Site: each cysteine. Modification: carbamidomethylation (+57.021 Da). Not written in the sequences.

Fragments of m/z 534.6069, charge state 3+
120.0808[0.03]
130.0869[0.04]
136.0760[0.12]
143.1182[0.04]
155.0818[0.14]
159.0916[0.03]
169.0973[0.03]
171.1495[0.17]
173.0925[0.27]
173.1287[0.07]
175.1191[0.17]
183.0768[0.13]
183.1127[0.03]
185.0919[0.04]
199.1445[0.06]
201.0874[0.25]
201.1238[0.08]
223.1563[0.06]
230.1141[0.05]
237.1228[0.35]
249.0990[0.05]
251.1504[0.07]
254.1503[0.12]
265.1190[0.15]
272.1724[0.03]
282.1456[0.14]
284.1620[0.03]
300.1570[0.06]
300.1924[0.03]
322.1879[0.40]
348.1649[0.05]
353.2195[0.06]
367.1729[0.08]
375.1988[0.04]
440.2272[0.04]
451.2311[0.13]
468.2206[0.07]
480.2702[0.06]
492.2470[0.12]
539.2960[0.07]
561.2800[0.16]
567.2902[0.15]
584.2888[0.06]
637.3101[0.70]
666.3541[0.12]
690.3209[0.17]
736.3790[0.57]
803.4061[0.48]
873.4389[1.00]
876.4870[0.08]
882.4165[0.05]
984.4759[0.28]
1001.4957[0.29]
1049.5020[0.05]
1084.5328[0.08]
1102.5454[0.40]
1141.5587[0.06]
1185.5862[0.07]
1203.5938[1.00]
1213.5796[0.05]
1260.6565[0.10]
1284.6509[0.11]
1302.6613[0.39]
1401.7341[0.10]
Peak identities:
immonium F	120.0808
immonium W	159.0916
internal VV-CO	171.1495
a2+	173.0925
internal VT-CO	173.1287
y1+	175.1191
b2-H2O+	183.0768
internal VT-H2O	183.1127
internal VV	199.1445
b2+	201.0874
internal VT	201.1238
internal TQ	230.1141
b3-H2O+	282.1456
b3+	300.1570
internal VVT	300.1924
y2+	322.1879
internal TQH	367.1729
y3+	451.2311
internal TTQH	468.2206
y7-H2O++	492.2470
b10-H2O++	567.2902
y4+	637.3101
y5+	736.3790
y6+	873.4389
y7-NH3+	984.4759
y7+	1001.4957
y8-H2O+	1084.5328
y8+	1102.5454
y9-H2O+	1185.5862
y9+	1203.5938
y10-H2O+	1284.6509
y10+	1302.6613
y11+	1401.7341
Candidate: EAVVTTQHVWEFR
Chance of being right: 0.99
PTMs: none
Formula: C73H108N20O21
Mass error: -0.6 ppm
Share of listed intensity explained: 72%
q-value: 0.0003
Source protein: Beta-galactosidase (lacZ, A0A7H8UJY5)
Location: 838-850
Neutral mass: 1600.799 Da

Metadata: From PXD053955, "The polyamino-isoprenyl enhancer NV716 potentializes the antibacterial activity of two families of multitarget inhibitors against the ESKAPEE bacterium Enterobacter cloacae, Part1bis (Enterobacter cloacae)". Species: Enterobacter cloacae. Sample details: strain: ATCC 23355; material: cell lysate; extract: streptavidin enrichment of click-labelled proteins. For digestion, trypsin was used. Instrument of acquisition: Q Exactive Plus. Fragment m/z values are singly charged equivalents where a charge could be assigned, and as recorded otherwise.